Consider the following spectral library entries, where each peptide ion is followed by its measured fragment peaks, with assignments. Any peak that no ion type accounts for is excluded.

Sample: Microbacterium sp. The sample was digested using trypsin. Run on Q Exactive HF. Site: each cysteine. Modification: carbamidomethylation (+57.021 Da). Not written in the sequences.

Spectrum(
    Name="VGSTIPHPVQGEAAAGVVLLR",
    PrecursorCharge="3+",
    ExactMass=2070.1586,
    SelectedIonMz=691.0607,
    mz_array=[143.081,157.097,169.134,175.119,187.072,197.128,207.123,226.118,235.120,244.129,258.108,271.177,327.166,401.287,500.356,599.426,656.446,727.484,798.517,869.560,1055.624,1379.801,1380.807],
    intensity_array=[16,49,17,43,8,17,22,11,85,14,12,13,22,17,45,21,100,81,60,34,26,52,56],
    label=["internal-AA","b2","internal-PV-CO","y1","internal-GE","internal-PV","internal-PH-CO","b3-H2O","internal-PH","b3","internal-GEA","y2-NH3","b4-H2O","y3","y4","y5","y6","y7","y8","y9","y11","y14","y14 M+1"]
)
Confidence in the match: confident, 99%